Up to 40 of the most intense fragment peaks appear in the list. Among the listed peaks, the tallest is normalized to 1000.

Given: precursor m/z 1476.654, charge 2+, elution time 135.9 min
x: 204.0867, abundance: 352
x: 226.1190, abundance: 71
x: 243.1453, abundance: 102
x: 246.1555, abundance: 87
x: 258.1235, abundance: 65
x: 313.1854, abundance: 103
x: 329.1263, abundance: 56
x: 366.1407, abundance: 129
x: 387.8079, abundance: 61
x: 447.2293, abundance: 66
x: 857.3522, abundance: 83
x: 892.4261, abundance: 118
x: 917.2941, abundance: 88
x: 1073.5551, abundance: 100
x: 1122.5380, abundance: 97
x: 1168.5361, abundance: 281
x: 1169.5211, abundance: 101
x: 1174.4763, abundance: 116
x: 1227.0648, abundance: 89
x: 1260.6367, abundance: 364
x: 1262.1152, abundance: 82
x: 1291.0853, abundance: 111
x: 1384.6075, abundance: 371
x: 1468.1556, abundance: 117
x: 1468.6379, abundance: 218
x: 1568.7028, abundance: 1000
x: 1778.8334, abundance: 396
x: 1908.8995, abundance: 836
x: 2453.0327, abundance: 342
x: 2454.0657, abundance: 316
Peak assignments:
  447.2293 y4
  892.4261 y8
  1168.5361 y10 +EF
  1778.8334 y16
  2453.0327 y21
  1291.0853 y22++ +K
  258.1235 b2 +AW
  1174.4763 b9
  1384.6075 b11 +PI
  1568.7028 b13 +PS
  1468.1556 precursor-NH3++
  243.1453 int(NK)
Top candidate: AWNKPC(+57.02)EQC(+57.02)PIPSTDEFATLC(+57.02)GSQR [0.90]
Chemical formula: C124H190N36O42S3
Theoretical neutral mass: 2951.3000 Da
Matched intensity: 49%
Bonds covered: 9 of 24
From protein: Fibrillin-1 (FBN1, P35555)
Protein positions: 1728-1752
Species: Homo sapiens
Observed mass: 2951.293 Da
Order taken from the database: A1-W2, P5-C9, P10-I11, P12-S13, T14-D15, E16-F17, A18-C21, G22-R25

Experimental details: Organism of origin: Homo sapiens. Omental adipose tissue proteins were digested, 15 µg loaded per run, and analysed by label-free LC-MS/MS on a Q Exactive. Experimental condition: material: omental adipose tissue; method: label-free, Q Exactive. Digest: trypsin. Which fragmentation method? HCD.